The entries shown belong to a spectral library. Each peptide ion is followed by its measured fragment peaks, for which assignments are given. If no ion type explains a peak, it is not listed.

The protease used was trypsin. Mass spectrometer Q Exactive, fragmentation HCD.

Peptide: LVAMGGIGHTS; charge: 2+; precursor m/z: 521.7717
110.071 14 imm. H
185.165 100 a2
213.159 56 b2
284.196 24 b3
286.143 3 y6(2+)
296.134 7 GHT internal
317.130 2 AMGG internal
326.145 14 y3-H2O
344.154 11 y3
365.191 2 GIGH internal
383.166 14 y4-H2O
401.175 14 y4
496.249 2 y5-H2O
514.261 4 y5
553.263 5 y6-H2O
571.283 7 y6
610.293 13 y7-H2O
628.306 24 y7
741.325 4 y8-H2O
759.347 9 y8
812.370 11 y9-H2O
830.378 23 y9
929.459 3 y10
Match confidence: very strong, 99%

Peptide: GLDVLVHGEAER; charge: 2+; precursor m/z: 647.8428
110.071 18 imm. H
112.087 2 imm. R-NH3
143.118 29 a2
158.093 3 y1-NH3
171.112 27 b2
175.119 23 y1
185.165 8 VL-CO internal
187.070 2 GE internal
187.107 16 DV-CO internal
195.088 2 HG internal
201.123 2 LD-CO internal
209.139 2 VH-CO internal
213.159 9 VL internal
215.102 8 DV internal
229.118 4 LD internal
237.133 3 VH internal
258.108 3 GEA internal
286.139 79 b3
304.161 3 y2
324.128 3 HGE internal
328.185 11 LDV internal
349.664 35 y6(2+)
350.217 4 LVH internal
357.212 27 a4
367.197 2 b4-H2O
375.198 13 y3
385.207 37 b4
455.741 9 y8(2+)
470.299 9 a5
480.285 2 b5-H2O
498.291 15 b5
504.238 3 y4
505.274 9 y9(2+)
561.261 58 y5
562.791 9 y10(2+)
569.360 2 a6
597.357 3 b6
681.296 5 y6-NH3
698.320 100 y6
706.420 2 a7
734.413 3 b7
780.367 2 y7-NH3
797.388 72 y7
910.472 48 y8
1009.546 8 y9
1124.564 11 y10
Match confidence: very strong, 99%